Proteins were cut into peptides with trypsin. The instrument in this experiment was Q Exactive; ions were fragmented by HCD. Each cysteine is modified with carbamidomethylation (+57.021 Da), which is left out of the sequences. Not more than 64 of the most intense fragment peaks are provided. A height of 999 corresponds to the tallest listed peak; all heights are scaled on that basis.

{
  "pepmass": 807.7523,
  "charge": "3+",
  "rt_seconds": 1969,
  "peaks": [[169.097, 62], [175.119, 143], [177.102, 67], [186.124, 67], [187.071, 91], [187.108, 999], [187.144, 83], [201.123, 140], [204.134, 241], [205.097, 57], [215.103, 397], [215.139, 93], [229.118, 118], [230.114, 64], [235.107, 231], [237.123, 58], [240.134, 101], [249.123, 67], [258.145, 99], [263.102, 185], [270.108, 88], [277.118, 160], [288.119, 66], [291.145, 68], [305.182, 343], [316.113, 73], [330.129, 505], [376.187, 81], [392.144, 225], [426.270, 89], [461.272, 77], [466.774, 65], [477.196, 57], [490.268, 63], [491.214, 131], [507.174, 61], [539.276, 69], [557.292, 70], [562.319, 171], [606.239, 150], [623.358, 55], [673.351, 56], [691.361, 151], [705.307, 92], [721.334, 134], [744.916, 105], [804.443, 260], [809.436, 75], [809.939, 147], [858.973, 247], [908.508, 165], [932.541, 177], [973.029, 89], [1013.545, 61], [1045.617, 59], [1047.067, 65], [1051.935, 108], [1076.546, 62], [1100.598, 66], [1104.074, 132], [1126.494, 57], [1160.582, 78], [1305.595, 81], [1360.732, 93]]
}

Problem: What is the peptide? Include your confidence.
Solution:
  DVDFEVVEKDEAIKIETGVTGK [99%]

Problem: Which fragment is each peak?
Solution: {"187.108": "a(2)", "330.129": "b(3)", "215.103": "b(2)", "305.182": "y(3)", "804.443": "y(8)", "858.973": "y(16)²⁺", "204.134": "y(2)", "235.107": "DF-CO internal", "392.144": "DFE internal", "263.102": "DF internal", "932.541": "y(9)", "562.319": "y(6)", "908.508": "y(17)²⁺", "277.118": "FE internal", "691.361": "y(7)", "606.239": "b(5)", "201.123": "VT internal", "1104.074": "y(20)²⁺", "491.214": "VDFE internal", "229.118": "EV internal", "744.916": "y(14)²⁺", "240.134": "EK-H2O internal", "258.145": "EK internal", "1360.732": "y(13)", "705.307": "b(6)", "973.029": "y(18)²⁺", "270.108": "ETG-H2O internal", "376.187": "FEV internal", "1305.595": "b(11)", "461.272": "y(5)", "809.436": "y(15)²⁺", "316.113": "DEA internal", "249.123": "FE-CO internal", "186.124": "y(2)-H2O", "288.119": "ETG internal", "466.774": "y(9)²⁺", "1045.617": "y(10)", "477.196": "b(4)", "673.351": "y(7)-H2O", "623.358": "y(12)²⁺"}

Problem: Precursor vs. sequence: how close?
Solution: +1.2 ppm, based on a calculated m/z of 807.7514.